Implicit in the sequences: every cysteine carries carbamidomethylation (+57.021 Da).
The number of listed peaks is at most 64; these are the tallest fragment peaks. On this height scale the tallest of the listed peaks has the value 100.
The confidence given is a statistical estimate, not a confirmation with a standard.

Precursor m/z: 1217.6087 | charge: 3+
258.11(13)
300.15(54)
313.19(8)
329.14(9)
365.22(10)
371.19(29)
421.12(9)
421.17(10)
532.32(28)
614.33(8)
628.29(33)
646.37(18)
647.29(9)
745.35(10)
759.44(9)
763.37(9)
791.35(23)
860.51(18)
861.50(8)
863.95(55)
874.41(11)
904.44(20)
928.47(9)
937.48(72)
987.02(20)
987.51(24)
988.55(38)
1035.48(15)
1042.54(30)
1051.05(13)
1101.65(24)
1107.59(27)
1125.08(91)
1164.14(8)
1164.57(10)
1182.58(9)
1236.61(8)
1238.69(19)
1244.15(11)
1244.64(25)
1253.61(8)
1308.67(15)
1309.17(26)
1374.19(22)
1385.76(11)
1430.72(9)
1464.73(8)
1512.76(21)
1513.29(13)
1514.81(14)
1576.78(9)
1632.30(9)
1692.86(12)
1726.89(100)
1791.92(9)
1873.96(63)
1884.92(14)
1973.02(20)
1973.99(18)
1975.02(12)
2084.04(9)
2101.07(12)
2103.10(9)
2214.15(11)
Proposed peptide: DALAQEYLMECIIQVFPDEFHLQTLNPFLR - 99%
Modifications: only the fixed ones | Molecular formula: C167H252N40O48S2 | Share of listed intensity explained: 75% | Bonds covered: 23 of 29 | Species: Homo sapiens | Precursor neutral mass: 3649.804 Da | Residues the ladder does not order: D1-L3, P17-D18, P27-R30
Ions assigned: y4 = 532.32, y5 = 646.37, y6 = 759.44, y7 = 860.51, y8 = 988.55, y9 = 1101.65, y10 = 1238.69, y11 = 1385.76, y12 = 1514.81, y14 = 1726.89, y14++ = 863.95, y15 = 1873.96, y15++ = 937.48, y16 = 1973.02, y16++ = 987.02, y17 = 2101.07, y17++ = 1051.05, y18 = 2214.15, y18++ = 1107.59, y19++ = 1164.14, y20++ = 1244.15, y21++ = 1308.67, y22++ = 1374.19, y23++ = 1430.72, y25++ = 1576.78, b3 = 300.15, b4 = 371.19, b6 = 628.29, b7 = 791.35, b8 = 904.44, b9 = 1035.48, y15-H2O++ = 928.47, y17-NH3 = 2084.04, y17-NH3++ = 1042.54, y26-NH3++ = 1632.30, int. QE = 258.11, int. LAQ = 313.19, int. AQE = 329.14, int. MEC = 421.12, int. QEY = 421.17, y20++ 13C = 1244.64, y21++ 13C = 1309.17

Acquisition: The biological source of the sample is Homo sapiens. Recorded for this sample: material: colon mucosal biopsy (sigmoid colon); clinical group: healthy; treatment: snap frozen; time: 0 min before stabilization; method: label-free nanoLC-MS/MS, Q Exactive Plus, positive HCD. Enzyme: trypsin. Ion dissociation was performed by HCD.